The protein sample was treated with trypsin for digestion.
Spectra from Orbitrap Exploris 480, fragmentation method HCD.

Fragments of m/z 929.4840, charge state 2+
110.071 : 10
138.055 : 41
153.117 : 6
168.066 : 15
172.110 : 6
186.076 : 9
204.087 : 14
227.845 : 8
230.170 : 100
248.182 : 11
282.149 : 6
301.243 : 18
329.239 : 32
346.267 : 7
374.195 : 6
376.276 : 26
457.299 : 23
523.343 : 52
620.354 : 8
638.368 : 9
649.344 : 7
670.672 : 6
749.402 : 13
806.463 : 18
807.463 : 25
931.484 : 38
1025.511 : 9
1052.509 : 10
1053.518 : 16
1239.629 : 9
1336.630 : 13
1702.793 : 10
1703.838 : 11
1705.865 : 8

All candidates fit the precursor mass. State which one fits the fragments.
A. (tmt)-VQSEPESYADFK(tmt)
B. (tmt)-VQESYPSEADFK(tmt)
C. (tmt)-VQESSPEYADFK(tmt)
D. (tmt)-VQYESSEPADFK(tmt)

D, sequence (tmt)-VQYESSEPADFK(tmt). Matched ions (b and y): 5 for A, 5 for B, 5 for C and 9 for D.

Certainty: 99%
Explained peaks: 230.17: tag ion | 301.24: a1 | 329.24: b1 | 376.28: y1 | 457.30: b2 | 523.34: y2 | 620.35: b3 | 638.37: y3 | 749.40: b4 | 806.46: y5 | 1052.51: b7